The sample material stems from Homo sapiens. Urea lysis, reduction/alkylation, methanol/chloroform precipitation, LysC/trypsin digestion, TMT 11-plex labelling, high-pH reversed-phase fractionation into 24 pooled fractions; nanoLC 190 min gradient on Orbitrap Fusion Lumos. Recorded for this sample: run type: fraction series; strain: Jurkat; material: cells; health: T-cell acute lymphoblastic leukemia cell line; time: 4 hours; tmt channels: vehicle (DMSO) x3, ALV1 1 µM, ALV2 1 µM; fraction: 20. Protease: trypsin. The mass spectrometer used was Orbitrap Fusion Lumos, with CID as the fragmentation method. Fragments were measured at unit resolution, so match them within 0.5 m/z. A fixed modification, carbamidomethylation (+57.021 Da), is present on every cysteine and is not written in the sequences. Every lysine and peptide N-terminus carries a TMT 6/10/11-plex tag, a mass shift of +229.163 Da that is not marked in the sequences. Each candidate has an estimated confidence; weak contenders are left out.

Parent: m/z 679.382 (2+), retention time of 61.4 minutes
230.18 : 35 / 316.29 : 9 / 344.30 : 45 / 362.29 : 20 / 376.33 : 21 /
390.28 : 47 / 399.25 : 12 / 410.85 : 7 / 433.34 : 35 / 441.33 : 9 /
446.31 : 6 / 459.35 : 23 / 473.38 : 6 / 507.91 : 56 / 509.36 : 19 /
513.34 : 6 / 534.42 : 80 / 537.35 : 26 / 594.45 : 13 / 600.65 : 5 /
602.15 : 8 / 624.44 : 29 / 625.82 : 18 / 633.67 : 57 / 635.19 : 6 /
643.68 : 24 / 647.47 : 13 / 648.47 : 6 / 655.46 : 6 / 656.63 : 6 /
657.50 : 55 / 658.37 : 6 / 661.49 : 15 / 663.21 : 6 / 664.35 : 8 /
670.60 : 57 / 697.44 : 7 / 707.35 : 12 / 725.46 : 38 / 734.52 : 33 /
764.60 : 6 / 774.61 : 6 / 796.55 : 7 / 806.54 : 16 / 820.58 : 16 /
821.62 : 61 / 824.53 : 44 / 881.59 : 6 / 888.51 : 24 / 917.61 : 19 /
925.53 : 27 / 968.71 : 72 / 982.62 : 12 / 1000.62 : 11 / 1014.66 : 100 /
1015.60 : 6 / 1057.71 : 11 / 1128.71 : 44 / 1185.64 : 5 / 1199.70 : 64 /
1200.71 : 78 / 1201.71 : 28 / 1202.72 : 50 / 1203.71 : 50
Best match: CFSTVTGK (prob. 0.99)
PTMs: only the fixed ones
Calculated mass: 1356.7477 Da
Protein's organism: Homo sapiens
Precursor neutral mass: 1356.749 Da
Termini: one end was not made by the enzyme
Fragment matches: 362.29 a1, 376.33 y1, 390.28 b1, 433.34 y2, 509.36 a2, 534.42 y3, 537.35 b2, 624.44 b3, 633.67 y4, 670.60 precursor-H2O++, 697.44 a4, 707.35 b4-H2O, 725.46 b4, 734.52 y5, 796.55 a5, 806.54 b5-H2O, 821.62 y6, 824.53 b5, 925.53 b6, 968.71 y7, 982.62 b7